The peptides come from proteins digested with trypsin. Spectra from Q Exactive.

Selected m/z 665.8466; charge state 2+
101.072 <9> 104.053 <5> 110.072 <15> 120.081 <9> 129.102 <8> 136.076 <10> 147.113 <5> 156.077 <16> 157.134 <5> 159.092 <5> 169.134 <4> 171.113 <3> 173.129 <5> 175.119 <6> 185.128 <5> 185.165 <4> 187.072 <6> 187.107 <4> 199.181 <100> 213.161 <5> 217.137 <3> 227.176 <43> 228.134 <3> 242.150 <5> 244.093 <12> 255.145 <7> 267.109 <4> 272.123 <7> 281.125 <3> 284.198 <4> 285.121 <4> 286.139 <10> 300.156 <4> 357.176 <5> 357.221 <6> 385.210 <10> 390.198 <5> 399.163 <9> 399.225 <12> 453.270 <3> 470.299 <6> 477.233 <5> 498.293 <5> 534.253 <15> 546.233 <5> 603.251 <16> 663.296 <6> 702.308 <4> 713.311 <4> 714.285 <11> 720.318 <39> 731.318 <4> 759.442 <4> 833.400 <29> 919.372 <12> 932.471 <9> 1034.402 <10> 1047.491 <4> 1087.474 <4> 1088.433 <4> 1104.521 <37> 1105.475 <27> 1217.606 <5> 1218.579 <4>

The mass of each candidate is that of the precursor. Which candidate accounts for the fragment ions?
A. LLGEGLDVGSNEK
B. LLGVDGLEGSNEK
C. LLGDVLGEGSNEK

C, namely LLGDVLGEGSNEK.

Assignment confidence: near certain, 99%
Labelled peaks:
mz,ion
199.181,a2
227.176,b2
720.318,y7
1104.521,y11
833.400,y8
534.253,y5
399.225,b4
244.093,internal NE
286.139,internal LGD
385.210,internal LGDV
932.471,y9
129.102,y1-H2O
272.123,internal GDV
187.072,internal GE
663.296,y6
470.299,a5
477.233,y4
1217.606,y12
357.176,internal LGEG
147.113,y1
390.198,y3
498.293,b5
213.161,internal VL
300.156,internal LGE
1047.491,y10
185.165,internal VL-CO
284.198,b3
702.308,y7-H2O
171.113,internal LG